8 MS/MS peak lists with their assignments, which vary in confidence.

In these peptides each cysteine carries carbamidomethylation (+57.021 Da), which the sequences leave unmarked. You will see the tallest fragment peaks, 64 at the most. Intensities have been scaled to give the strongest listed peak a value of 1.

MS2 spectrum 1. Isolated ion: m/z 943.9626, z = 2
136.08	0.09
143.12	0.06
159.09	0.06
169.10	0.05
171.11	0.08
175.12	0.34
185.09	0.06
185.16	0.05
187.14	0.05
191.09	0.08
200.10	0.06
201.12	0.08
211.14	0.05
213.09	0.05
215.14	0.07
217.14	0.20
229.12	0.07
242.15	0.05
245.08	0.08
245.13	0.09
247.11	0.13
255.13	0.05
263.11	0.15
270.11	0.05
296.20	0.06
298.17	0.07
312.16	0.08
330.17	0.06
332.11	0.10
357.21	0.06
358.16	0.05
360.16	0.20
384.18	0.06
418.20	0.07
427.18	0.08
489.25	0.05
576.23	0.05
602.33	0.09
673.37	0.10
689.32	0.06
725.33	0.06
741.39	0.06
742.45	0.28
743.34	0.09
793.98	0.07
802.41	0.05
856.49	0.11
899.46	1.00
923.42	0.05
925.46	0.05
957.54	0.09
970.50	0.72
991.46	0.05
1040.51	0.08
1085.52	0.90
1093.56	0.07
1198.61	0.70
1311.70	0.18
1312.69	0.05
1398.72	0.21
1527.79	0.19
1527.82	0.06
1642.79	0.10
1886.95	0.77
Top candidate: MLDESLLDAPEALAGADR (very strong)
Modified residues: none | Calculated monoisotopic mass: 1885.9091 Da | Bonds covered: 14 of 17 | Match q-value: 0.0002 | From protein: Bifunctional phosphoglucose/phosphomannose isomerase (SRIMR7_25100, A0ABY3ZAF5) | Species: Streptomyces rimosus
Fragment assignments: y_9 899.46 | b_10 1085.52 | y_10 970.50 | y_12 1198.61 | y_1 175.12 | y_14 1398.72 | a_2 217.14 | b_3 360.16 | y_15 1527.79 | y_13 1311.70 | internal DES 332.11 | y_7 673.37 | y_16 1642.79 | y_6 602.33 | b_2 245.13 | internal DE 245.08 | internal ESL-H2O 312.16 | internal SL 201.12 | y_4 418.20 | internal LD 229.12 | b_6 689.32 | internal AGA 200.10 | internal ESL 330.17 | y_5 489.25 | b_7 802.41 | internal LAG 242.15 | b_5 576.23 | internal AP 169.10 | internal LDE 358.16

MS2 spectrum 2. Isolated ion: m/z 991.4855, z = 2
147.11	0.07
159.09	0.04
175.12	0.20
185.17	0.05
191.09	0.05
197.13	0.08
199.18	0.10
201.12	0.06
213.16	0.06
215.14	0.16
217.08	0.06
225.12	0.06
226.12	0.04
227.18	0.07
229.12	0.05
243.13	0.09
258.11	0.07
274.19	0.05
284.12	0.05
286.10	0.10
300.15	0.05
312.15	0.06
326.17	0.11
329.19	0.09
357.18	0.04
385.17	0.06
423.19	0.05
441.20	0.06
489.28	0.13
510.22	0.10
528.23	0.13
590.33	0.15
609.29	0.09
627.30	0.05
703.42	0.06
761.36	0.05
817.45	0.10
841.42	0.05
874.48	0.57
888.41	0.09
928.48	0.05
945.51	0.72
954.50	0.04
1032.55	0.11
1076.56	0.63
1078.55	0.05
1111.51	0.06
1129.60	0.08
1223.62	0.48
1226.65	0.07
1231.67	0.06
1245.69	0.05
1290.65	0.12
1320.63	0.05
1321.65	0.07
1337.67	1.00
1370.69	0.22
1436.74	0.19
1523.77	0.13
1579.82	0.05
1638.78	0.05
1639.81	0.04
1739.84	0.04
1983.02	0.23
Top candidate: ELTDSVNFMAGNLTSQVR (very strong)
Modified residues: none | Calculated monoisotopic mass: 1980.9575 Da | Bonds covered: 14 of 17 | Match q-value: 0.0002 | From protein: histidine kinase (rcsC, A0ABY3YXY5) | Species: Streptomyces rimosus
Fragment assignments: y_12 1337.67 | y_9 945.51 | y_10 1076.56 | y_8 874.48 | y_11 1223.62 | y_1 175.12 | y_13 1436.74 | a_2 215.14 | y_5 590.33 | y_4 489.28 | b_5-H2O 528.23 | y_14 1523.77 | b_3-H2O 326.17 | y_7 817.45 | b_8-H2O 888.41 | b_2 243.13 | y_12-NH3 M+1 1321.65 | y_6 703.42 | b_4-H2O 441.20 | b_2-H2O 225.12 | internal TD 217.08 | y_9-NH3 928.48 | b_6-H2O 627.30 | y_12-NH3 1320.63 | y_2 274.19 | y_16 1739.84

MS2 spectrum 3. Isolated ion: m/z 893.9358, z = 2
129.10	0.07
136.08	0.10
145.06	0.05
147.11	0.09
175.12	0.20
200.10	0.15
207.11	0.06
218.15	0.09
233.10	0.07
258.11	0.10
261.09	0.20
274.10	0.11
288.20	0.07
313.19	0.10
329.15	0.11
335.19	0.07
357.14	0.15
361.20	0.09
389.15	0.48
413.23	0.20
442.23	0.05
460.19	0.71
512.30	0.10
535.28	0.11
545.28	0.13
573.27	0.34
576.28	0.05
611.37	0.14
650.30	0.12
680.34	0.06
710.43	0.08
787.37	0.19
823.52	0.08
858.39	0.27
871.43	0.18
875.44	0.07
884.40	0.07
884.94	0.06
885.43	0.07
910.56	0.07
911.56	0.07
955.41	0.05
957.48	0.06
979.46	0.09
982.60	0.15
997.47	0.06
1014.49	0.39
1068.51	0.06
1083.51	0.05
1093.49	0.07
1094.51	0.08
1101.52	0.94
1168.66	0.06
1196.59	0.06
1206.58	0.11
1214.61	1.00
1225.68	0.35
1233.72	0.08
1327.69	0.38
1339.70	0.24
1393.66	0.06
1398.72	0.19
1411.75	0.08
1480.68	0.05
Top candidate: M[+15.9949]PGSATPERGRVGQDGR (weak)
Fragment assignments: b_5 460.19 | b_4 389.15 | y_12 1327.69 | y_1 175.12 | y_13 1398.72 | precursor-NH3^2 885.43 | precursor-H2O^2 884.94

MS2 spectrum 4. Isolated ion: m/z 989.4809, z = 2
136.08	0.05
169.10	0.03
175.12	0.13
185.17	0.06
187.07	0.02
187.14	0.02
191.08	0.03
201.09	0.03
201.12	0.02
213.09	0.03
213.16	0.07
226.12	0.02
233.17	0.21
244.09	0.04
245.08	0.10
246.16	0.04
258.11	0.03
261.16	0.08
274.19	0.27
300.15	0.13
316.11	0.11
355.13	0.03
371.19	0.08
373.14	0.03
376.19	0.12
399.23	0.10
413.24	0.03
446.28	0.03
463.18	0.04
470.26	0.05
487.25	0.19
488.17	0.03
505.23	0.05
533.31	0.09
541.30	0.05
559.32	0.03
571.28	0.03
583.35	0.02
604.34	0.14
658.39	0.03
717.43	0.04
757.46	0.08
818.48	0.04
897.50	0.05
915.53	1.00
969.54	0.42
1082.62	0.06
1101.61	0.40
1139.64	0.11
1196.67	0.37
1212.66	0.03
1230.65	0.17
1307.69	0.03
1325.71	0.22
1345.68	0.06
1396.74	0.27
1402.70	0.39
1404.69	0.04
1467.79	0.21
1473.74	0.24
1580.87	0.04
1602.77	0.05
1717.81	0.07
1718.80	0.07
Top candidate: FIDEAGDEWPTLASSIAR (very strong)
Modified residues: none | Calculated monoisotopic mass: 1976.9480 Da | Bonds covered: 15 of 17 | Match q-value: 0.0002 | From protein: Methionine--tRNA ligase (metG, A0ABY3Z3T8) | Species: Streptomyces rimosus
Fragment assignments: y_9 915.53 | y_10 1101.61 | y_13 1402.70 | y_14 1473.74 | a_2 233.17 | y_11 1230.65 | y_6 604.34 | y_1 175.12 | b_3 376.19 | internal DEA 316.11 | internal DE 245.08 | y_5 533.31 | b_2 261.16 | y_16 1717.81 | y_12 1345.68 | internal PTLAS 470.26 | y_15 1602.77 | b_4 505.23 | y_7 717.43 | y_8 818.48 | y_2 246.16 | internal AGD 244.09 | internal EA 201.09 | internal DEAG 373.14 | y_4 446.28 | internal SI 201.12

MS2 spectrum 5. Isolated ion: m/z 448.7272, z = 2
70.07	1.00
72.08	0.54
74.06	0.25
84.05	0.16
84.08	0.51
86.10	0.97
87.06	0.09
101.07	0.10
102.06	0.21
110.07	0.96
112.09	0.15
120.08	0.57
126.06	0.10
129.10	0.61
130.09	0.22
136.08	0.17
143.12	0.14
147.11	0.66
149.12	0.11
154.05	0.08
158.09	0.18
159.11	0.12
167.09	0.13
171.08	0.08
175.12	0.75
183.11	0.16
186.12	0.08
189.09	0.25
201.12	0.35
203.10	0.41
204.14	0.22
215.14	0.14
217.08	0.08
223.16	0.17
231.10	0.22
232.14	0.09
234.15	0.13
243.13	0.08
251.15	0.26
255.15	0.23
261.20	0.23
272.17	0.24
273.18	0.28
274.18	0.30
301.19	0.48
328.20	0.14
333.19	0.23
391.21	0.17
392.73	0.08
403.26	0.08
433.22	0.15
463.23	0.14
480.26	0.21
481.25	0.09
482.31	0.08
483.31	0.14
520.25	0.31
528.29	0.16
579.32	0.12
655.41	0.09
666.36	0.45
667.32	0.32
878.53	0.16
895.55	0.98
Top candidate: TESVAYAR (very strong)
Modified residues: none | Calculated monoisotopic mass: 895.4399 Da | Bonds covered: 4 of 7 | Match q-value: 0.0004 | From protein: NB-ARC domain protein (SRIMR7_12925, A0ABY3YYC4) | Species: Streptomyces rimosus
Fragment assignments: y_1 175.12 | imm(V) 72.08 | y_6 666.36 | a_2 203.10 | a_1 74.06 | b_2 231.10 | imm(E) 102.06 | y_4 480.26 | y_1-NH3 158.09 | y_3-H2O 391.21 | imm(Y) 136.08 | imm(E-H2O) 84.05 | imm(R-NH3) 112.09 | y_4-NH3 463.23 | y_5 579.32

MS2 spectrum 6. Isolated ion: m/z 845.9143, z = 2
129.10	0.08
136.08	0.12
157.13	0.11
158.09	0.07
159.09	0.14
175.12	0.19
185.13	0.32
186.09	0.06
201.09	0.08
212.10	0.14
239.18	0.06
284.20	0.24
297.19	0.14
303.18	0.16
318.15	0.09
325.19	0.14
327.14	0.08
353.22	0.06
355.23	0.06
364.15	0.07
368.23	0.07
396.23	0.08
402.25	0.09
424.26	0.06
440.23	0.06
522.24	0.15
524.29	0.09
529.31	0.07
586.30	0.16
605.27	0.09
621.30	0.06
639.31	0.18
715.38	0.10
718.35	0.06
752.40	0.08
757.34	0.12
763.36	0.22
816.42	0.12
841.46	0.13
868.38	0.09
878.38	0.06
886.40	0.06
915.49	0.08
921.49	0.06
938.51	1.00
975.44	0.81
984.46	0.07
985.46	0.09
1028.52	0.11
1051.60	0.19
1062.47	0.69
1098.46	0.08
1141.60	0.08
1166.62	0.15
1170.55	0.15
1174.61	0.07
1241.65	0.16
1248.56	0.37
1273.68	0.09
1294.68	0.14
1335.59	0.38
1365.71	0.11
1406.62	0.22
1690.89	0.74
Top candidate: AEYWINTQVPADQR (strong)
Modified residues: none | Calculated monoisotopic mass: 1689.8111 Da | Bonds covered: 7 of 13 | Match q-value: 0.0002 | From protein: Lysine--tRNA ligase (lysS, A0ABY3Z3N2) | Species: Streptomyces rimosus
Fragment assignments: y_1 175.12 | y_2 303.18 | y_5 586.30 | imm(W) 159.09 | imm(Y) 136.08 | y_9 1028.52 | y_10 1141.60 | b_2 201.09 | b_3 364.15 | y_1-NH3 158.09
Further peaks fit a co-eluting peptide: ALVASWSPDSAEEATR [z=2] - b_2 185.13 | b_3 284.20 | b_4 355.23 | b_7 715.38 | y_7 763.36 | y_8 878.38 | y_9 975.44 | y_10 1062.47 | y_11 1248.56 | y_12 1335.59 | y_13 1406.62

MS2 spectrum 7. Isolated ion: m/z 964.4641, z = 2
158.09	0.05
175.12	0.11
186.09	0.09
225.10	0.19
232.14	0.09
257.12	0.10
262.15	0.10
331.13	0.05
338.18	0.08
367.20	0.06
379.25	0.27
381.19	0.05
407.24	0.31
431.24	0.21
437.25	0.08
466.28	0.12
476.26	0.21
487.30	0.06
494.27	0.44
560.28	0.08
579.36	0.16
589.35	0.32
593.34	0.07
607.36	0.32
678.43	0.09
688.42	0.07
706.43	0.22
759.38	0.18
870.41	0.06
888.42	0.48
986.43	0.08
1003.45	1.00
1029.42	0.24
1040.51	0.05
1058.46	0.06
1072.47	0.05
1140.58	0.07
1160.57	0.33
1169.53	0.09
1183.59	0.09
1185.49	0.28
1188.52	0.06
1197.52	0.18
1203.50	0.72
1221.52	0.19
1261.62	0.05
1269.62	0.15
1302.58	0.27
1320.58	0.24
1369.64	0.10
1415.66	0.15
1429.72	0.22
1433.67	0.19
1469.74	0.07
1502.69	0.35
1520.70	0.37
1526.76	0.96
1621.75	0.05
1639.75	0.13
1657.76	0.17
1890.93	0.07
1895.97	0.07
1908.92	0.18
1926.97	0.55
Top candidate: TDNAPPATPDFAQDAAAVR (strong)
Modified residues: none | Calculated monoisotopic mass: 1926.9072 Da | Bonds covered: 7 of 18 | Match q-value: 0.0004 | From protein: Mycothiol-dependent maleylpyruvate isomerase (SRIMR7_31320, A0ABY3ZA57) | Species: Streptomyces rimosus
Fragment assignments: y_15 1526.76 | y_11 1160.57 | y_14 1429.72 | y_1 175.12 | y_5 487.30 | y_1-NH3 158.09 | y_12 1261.62 | b_3 331.13

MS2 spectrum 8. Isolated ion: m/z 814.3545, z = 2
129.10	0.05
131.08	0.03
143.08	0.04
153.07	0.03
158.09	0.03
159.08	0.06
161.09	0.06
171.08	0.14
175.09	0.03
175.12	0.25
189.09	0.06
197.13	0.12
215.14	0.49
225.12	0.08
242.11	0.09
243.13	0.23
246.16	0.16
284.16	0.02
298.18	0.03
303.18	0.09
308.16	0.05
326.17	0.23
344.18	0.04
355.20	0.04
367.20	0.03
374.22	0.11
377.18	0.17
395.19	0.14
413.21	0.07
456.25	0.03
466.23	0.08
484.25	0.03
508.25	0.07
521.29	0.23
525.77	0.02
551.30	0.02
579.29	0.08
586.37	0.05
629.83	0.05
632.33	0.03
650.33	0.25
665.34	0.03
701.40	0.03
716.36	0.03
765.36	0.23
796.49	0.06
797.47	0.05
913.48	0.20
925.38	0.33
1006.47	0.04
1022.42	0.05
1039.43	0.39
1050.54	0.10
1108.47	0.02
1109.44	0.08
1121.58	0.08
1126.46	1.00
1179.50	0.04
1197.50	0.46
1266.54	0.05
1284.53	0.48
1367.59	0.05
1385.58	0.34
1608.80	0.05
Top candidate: ELTSASNCDEFQAR (very strong)
Modified residues: only the fixed ones | Calculated monoisotopic mass: 1626.6944 Da | Bonds covered: 12 of 13 | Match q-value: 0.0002 | From protein: Serine--tRNA ligase (serS, A0ABY3Z2B6) | Species: Streptomyces rimosus
Fragment assignments: y_9 1126.46 | a_2 215.14 | y_11 1284.53 | y_10 1197.50 | y_8 1039.43 | y_12 1385.58 | y_7 925.38 | y_5 650.33 | y_1 175.12 | y_4 521.29 | b_3-H2O 326.17 | y_6 765.36 | b_2 243.13 | y_2 246.16 | internal TS-H2O 171.08 | y_3 374.22 | y_9-NH3 1109.44 | b_2-H2O 225.12 | b_4-H2O 413.21 | internal TS 189.09 | internal TS-CO 161.09 | internal SA 159.08 | b_3 344.18 | internal SA-CO 131.08 | y_1-NH3 158.09

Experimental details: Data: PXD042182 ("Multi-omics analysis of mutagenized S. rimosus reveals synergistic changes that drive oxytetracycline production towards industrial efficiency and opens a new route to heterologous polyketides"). The biological source of the sample is Streptomyces rimosus subsp. rimosus. Glass-bead lysis in ammonium bicarbonate, trifluoroethanol, DTT/iodoacetamide, trypsin digestion, SepPak cleanup; nanoLC C18 67 min gradient on Q Exactive Plus, data-dependent top 10 HCD; MaxQuant label-free quantification. Cleaved with trypsin. These are deconvoluted peaks, so an ion of higher charge, the precursor included, can appear at its 1+ m/z.